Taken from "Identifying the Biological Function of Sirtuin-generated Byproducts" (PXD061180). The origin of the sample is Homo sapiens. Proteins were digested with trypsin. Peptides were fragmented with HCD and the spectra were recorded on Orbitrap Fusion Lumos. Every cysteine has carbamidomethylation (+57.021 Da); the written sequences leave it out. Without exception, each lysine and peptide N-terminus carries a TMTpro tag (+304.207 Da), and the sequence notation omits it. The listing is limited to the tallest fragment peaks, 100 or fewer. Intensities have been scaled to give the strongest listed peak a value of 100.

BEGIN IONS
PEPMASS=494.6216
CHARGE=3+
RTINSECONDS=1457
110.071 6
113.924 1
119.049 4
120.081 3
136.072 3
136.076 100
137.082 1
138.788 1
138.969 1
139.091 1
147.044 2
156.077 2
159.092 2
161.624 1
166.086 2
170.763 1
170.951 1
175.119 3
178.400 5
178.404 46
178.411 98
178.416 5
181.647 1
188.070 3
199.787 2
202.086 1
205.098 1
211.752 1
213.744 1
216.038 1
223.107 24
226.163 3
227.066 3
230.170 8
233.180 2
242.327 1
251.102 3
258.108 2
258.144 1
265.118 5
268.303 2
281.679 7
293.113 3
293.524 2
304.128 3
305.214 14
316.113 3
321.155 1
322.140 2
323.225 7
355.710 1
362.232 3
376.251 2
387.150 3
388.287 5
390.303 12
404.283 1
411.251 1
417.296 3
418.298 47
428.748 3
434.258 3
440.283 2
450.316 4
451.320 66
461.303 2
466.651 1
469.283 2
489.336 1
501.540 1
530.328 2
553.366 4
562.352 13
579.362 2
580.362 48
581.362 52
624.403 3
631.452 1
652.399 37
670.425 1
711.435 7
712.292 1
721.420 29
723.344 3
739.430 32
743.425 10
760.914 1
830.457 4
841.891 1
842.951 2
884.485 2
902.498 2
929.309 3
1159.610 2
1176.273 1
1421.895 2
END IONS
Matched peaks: 136.076 (imm Y) | 451.320 (y1) | 581.362 (b2) | 580.362 (y2) | 418.298 (b1) | 652.399 (b3) | 739.430 (b4) | 721.420 (b4-H2O) | 223.107 (int. SY-CO) | 305.214 (tag ion) | 562.352 (y2-H2O) | 390.303 (a1) | 743.425 (y3) | 711.435 (a4) | 281.679 (y2-H2O^2) | 265.118 (int. YE-CO) | 830.457 (y4) | 553.366 (a2) | 624.403 (a3) | 251.102 (int. SY) | 304.128 (int. YAS-H2O) | 293.113 (int. YE) | 226.163 (y1^2) | 884.485 (b5-H2O) | 902.498 (b5) | 322.140 (int. YAS)
Hits:
1. LYASYEK - probable, 95%
Modifications: only the fixed ones
Theoretical neutral mass: 1480.8423 Da
Precursor mass error: +0.5 ppm
Share of listed intensity explained: 64%
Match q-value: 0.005
Source protein: Ribonucleoside-diphosphate reductase large subunit (RRM1, P23921)
Organism: Homo sapiens
Precursor neutral mass: 1480.843 Da
Residues the ladder does not order: none